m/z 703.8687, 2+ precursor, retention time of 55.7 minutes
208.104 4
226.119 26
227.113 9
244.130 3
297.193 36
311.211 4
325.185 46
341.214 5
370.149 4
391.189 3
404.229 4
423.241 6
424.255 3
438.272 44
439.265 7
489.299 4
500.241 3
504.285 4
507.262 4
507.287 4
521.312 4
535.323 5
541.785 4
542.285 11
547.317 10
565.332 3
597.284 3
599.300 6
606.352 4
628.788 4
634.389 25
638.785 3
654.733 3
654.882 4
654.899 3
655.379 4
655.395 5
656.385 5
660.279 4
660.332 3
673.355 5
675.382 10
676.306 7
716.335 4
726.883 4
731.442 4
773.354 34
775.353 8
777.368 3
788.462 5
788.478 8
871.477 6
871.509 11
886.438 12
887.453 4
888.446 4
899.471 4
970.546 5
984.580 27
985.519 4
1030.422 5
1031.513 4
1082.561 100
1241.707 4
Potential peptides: {"PGAVPVLPAS(ph)PPPK": 0.99}
Mods: phosphorylation on S10 | Calculated mass: 1405.7371 Da | Intensity explained: 68% | Cleavages seen: 8 of 13 | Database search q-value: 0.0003 | Organism: Homo sapiens | Precursor neutral mass: 1405.723 Da | Peptide ends: one end was not made by the enzyme
Ion assignments: b(3) at 226.12, a(4) at 297.19, b(4) at 325.19, y(3) at 341.21, b(5)-H2O at 404.23, y(4) at 438.27, y(5)-H3PO4 at 507.29, b(6) at 521.31, y(10)++ at 541.79, y(13)-H3PO4++ at 606.35, b(7) at 634.39, precursor-H3PO4++ at 654.88, precursor-H3PO4++ M+1 at 655.38, y(7)-H3PO4 at 675.38, y(6) at 676.31, b(8) at 731.44, y(7) at 773.35, y(8)-H3PO4 at 788.46, b(10)-H3PO4 at 871.51, y(8) at 886.44, y(10)-H3PO4 at 984.58, y(9) at 985.52, y(10) at 1082.56

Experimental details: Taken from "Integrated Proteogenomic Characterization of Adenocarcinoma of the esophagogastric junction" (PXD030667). The origin of the sample is Homo sapiens. Protein cleavage by trypsin. The instrument in this experiment was autoflex.